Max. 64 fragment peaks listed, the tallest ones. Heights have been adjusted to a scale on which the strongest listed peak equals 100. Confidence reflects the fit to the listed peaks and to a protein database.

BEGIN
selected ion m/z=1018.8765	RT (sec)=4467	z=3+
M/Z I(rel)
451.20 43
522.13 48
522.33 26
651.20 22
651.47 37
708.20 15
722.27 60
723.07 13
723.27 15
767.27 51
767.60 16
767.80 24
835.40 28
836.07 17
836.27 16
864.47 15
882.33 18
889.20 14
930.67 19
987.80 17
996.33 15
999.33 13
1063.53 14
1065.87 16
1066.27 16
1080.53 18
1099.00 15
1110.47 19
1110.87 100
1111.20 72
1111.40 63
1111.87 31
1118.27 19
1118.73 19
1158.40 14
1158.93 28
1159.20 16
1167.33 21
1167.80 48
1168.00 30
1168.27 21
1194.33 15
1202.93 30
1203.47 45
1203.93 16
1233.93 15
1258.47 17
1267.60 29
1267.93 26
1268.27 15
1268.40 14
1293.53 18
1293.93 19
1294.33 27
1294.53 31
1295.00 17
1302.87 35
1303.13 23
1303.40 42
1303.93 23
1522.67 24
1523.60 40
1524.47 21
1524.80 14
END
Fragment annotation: 451.20 y1, 522.13 y2, 651.47 y3, 722.27 y4, 723.07 y4 isotope, 767.27 y12^2+, 835.40 y5, 864.47 b5, 882.33 y14^2+, 1110.87 b17^2+, 1167.33 b18^2+, 1202.93 b19^2+, 1293.53 b21-H2O^2+, 1302.87 b21^2+, 1522.67 b10
Proposed peptide: [+304.2071]-NGFIQSLK[+100.0160]DDPSQSANLLAEAK[+304.2071], probability 0.40

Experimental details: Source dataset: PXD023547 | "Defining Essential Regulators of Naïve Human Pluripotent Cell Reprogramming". Taxonomy: Homo sapiens. Sample conditions: material: pluripotent stem cell chromatin; extract: anti-PCGF3+5 chromatin immunoprecipitation (RIME). The digest was prepared with trypsin. Run on Orbitrap Fusion Lumos, fragmented with CID. Fragment tolerance: 0.5 m/z.